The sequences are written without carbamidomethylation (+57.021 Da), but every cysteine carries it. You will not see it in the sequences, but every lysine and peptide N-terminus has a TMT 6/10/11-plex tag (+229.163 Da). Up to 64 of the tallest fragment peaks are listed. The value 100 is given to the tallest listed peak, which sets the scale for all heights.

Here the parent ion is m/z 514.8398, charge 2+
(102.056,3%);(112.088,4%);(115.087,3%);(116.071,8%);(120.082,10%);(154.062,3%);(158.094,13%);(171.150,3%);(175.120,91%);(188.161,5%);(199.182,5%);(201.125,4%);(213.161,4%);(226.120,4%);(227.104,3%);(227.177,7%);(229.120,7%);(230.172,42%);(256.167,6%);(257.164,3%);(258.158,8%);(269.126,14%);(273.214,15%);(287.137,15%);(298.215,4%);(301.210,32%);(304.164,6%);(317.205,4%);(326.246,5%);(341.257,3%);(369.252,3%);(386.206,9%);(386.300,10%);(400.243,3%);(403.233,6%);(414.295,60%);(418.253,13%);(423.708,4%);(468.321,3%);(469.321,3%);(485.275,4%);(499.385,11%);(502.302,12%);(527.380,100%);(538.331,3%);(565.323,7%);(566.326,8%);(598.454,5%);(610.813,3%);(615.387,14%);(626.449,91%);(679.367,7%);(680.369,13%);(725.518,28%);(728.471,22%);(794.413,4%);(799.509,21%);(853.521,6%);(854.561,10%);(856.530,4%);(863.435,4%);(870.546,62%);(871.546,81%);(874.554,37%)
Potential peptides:
  ALIVVER: secure
Molecular formula: C44[13C]4H86N11[15N]O12 | Calculated monoisotopic mass: 1027.6593 Da | Precursor mass error: +5.6 ppm | Explained intensity: 63% | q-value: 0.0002 | Measured neutral mass: 1027.665 Da | Order not shown by the fragments: none
What each peak is: Imm-E = 102.056, Imm-R-NH3 = 112.088, y1-NH3 = 158.094, y1 = 175.120, int LI-CO = 199.182, int VE-CO = 201.125, int IV = 213.161, int LI = 227.177, int VE = 229.120, intact tag = 230.172, a1 = 273.214, y2-NH3 = 287.137, b1 = 301.210, y2 = 304.164, int LIV = 326.246, y3-NH3 = 386.206, a2 = 386.300, y3 = 403.233, b2 = 414.295, y4-NH3 = 485.275, a3 = 499.385, y4 = 502.302, b3 = 527.380, a4 = 598.454, y5 = 615.387, b4 = 626.449, b5 = 725.518, y6 = 728.471, b6 = 854.561

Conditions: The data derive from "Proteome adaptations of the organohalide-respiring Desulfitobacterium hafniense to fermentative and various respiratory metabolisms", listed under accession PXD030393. Source organism: Desulfitobacterium hafniense DCB-2. Recorded for this sample: strain: DCB-2; material: cells; extract: OFF-Gel peptide fraction; fraction: 07. Enzyme: trypsin. For these measurements the instrument was Orbitrap Fusion Lumos and fragmentation was done by HCD.